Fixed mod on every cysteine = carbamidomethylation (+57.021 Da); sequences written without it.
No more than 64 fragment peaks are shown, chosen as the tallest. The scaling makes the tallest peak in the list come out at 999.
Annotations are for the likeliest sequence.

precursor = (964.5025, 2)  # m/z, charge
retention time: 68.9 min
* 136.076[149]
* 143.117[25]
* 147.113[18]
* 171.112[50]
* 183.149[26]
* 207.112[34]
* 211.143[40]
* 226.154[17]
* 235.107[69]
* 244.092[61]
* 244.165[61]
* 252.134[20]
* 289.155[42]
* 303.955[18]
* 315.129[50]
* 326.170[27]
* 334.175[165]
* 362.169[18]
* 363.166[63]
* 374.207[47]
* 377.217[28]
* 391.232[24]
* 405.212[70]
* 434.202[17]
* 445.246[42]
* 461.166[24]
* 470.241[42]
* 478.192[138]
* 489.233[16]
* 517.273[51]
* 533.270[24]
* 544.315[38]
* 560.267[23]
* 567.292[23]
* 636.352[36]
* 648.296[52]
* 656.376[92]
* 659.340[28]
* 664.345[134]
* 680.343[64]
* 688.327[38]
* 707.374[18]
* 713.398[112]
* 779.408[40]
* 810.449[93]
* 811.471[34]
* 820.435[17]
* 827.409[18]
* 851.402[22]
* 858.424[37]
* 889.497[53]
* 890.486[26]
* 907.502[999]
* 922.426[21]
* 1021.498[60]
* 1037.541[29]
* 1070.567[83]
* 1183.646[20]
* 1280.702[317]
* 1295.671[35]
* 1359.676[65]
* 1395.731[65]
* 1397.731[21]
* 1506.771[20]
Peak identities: 907.502 (y9) | 1280.702 (y12) | 334.175 (b3) | 136.076 (Imm-Y) | 478.192 (internal YAQD) | 713.398 (y7) | 810.449 (y8) | 656.376 (y6) | 1070.567 (y10) | 405.212 (b4) | 235.107 (internal YA) | 1395.731 (y13) | 363.166 (internal YAQ) | 244.165 (y2) | 244.092 (internal QD) | 1021.498 (b9) | 648.296 (b6) | 517.273 (internal PPGPPA) | 315.129 (internal AQD) | 171.112 (b2) | 374.207 (y3-17) | 445.246 (y4-17) | 211.143 (internal PL) | 207.112 (internal YA-28) | 377.217 (a4) | 326.170 (internal DPL) | 183.149 (internal PL-28) | 143.117 (a2) | 533.270 (b5) | 391.232 (y3) | 567.292 (internal PGPPAF) | 1506.771 (y14-17) | 252.134 (internal PPG) | 1183.646 (y11) | 147.113 (y1) | 226.154 (y2-18) | 489.233 (internal DPLY)
Leading candidate: AVYAQDPLYPPGPPAFPK (0.99)
Elemental formula: C94H134N20O24
Theoretical neutral mass: 1926.9880 Da
Precursor error: +1.3 ppm
Matched intensity: 77%
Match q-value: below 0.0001
Protein match: Titin (Ttn, A2ASS6)
Position in protein: 21368-21385
Species: Mus musculus
Neutral mass: 1926.990 Da
Residues whose order the peaks leave open: A1-V2, P13-A15

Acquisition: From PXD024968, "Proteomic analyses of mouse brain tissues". The analysed material came from Mus musculus. Enzyme used for proteolysis: trypsin. The measurements used Q Exactive HF as the mass spectrometer and HCD for fragmentation.